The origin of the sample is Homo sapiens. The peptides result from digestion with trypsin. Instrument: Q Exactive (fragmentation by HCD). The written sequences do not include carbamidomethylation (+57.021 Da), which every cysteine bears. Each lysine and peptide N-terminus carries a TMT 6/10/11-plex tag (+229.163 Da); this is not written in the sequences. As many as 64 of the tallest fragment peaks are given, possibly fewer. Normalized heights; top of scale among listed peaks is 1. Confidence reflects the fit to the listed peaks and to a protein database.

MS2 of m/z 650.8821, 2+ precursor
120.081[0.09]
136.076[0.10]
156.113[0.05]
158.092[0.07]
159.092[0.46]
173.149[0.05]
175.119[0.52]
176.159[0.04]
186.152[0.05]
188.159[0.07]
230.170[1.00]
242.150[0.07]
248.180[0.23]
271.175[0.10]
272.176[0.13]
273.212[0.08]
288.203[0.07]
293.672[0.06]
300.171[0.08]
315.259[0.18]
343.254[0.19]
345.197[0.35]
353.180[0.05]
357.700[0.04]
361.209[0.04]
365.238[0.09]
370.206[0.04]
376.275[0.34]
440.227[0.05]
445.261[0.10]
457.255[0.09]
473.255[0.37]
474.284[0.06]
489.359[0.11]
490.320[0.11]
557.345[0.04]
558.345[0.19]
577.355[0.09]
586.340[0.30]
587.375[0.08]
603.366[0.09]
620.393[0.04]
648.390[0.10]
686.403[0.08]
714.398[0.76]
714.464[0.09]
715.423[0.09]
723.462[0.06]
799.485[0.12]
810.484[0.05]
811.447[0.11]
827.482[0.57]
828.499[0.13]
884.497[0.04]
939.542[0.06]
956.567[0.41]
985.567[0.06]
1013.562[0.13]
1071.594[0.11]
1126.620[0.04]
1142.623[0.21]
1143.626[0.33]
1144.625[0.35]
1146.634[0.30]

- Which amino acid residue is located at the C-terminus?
  Arginine, i.e. R.

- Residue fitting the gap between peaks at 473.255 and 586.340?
  The observed gap, 113.085, agrees with the residue mass of leucine or isoleucine (L/I), 113.084.

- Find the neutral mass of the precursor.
  The neutral mass is 1299.750 Da, from (m/z − 1.00728) × 2.

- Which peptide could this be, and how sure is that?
    DQLQLWIR (confident)

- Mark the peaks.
  175.119 is y1 | 288.203 is y2 | 474.284 is y3 | 715.423 is y5 | 956.567 is y7 | 345.197 is b1 | 473.255 is b2 | 586.340 is b3 | 714.398 is b4 | 827.482 is b5 | 1013.562 is b6 | 158.092 is y1-NH3 | 271.175 is y2-NH3 | 457.255 is y3-NH3 | 939.542 is y7-NH3 | 445.261 is a2 | 558.345 is a3 | 686.403 is a4 | 799.485 is a5 | 985.567 is a6 | 242.150 is int. QL | 272.176 is int. LW-CO | 300.171 is int. LW | 370.206 is int. QLQ | 159.092 is imm W | 230.170 is cleaved tag

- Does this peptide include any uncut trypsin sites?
  The peptide contains none.

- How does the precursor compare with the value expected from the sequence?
  The m/z should be 650.8824 in theory, so the error is -0.4 ppm.

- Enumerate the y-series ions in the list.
  y1, y2, y3, y5 and y7.

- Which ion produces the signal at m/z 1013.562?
  The peak at m/z 1013.562 is the ion b6, which here means the first 6 residues (DQLQLW), charge 1+.